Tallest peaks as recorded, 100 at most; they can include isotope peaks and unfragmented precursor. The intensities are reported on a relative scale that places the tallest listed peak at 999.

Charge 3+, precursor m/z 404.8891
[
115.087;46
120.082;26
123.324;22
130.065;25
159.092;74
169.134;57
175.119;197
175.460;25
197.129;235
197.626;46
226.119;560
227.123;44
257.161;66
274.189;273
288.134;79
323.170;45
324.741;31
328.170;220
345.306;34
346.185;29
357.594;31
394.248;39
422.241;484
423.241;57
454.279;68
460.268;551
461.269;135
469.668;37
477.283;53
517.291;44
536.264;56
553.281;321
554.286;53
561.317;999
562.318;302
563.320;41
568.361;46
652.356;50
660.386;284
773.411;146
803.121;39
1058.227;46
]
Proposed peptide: PQPVMVTWVR
Conf.: firm
Modified residues: none
Formula: C56H89N15O13S
Calculated monoisotopic mass: 1211.6485 Da
Precursor error: -2.5 ppm
Backbone bonds with an ion: 8 of 9
Protein: Cell adhesion molecule 1 (CADM1, Q9BY67)
Protein positions: 273-282
Taxon: Homo sapiens
Measured neutral mass: 1211.645 Da
Stretches of unproven order: P1-Q2
Fragment annotation: y1 +R at 175.119, y2 +V at 274.189, y3 +W at 460.268, y4 +T at 561.317, y5 +V at 660.386, b2 +PQ at 226.119, b3 +P at 323.170, b4 +V at 422.241, b5 +M at 553.281, b6 +V at 652.356, y2-NH3 at 257.161, y6-H2O at 773.411, a4 at 394.248, internal PV-CO at 169.134, internal PV at 197.129, internal TW at 288.134, internal PVM at 328.170, W immonium at 159.092, b2 M+1 at 227.123, b4 M+1 at 423.241, y3 M+1 at 461.269, b5 M+1 at 554.286, y4 M+1 at 562.318, y4 M+2 at 563.320

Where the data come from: The sample material stems from Homo sapiens. The enzyme used for digestion was trypsin. The fragmentation method was HCD.